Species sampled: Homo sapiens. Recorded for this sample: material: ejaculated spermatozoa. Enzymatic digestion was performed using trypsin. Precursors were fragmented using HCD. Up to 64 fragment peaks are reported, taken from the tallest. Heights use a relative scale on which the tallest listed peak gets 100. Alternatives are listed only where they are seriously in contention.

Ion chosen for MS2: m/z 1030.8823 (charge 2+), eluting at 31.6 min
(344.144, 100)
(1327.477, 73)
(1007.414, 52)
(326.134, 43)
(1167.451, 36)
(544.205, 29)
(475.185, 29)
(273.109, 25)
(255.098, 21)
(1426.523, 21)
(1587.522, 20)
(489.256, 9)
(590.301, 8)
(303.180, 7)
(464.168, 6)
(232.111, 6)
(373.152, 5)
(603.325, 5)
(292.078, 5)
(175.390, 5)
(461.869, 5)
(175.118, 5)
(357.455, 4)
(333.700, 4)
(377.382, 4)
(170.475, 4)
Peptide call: (+42.01)-ETAMC(+57.02)VC(+57.02)C(+57.02)PC(+57.02)C(+57.02)TWQR
Confidence in the match: 99%
Formula: C80H125N25O27S6 | Monoisotopic mass: 2059.7501 Da | Matched intensity: 81% | Protein match: Tripartite motif-containing protein 42 (TRIM42, Q8IWZ5) | Location: 2-16 | Organism: Homo sapiens | Precursor neutral mass: 2059.750 Da
Assignments:
y1 +R 175.118
y2 +Q 303.180
y3 +W 489.256
y4 +T 590.301
y7 +PC(+57.02)C(+57.02) 1007.414
y8 +C(+57.02) 1167.451
y9 +C(+57.02) 1327.477
y10 +V 1426.523
b2 +(+42.01)-ET 273.109
b3 +A 344.144
b4 +M 475.185
b2-H2O 255.098
b3-H2O 326.134
int. MC(+57.02) 292.078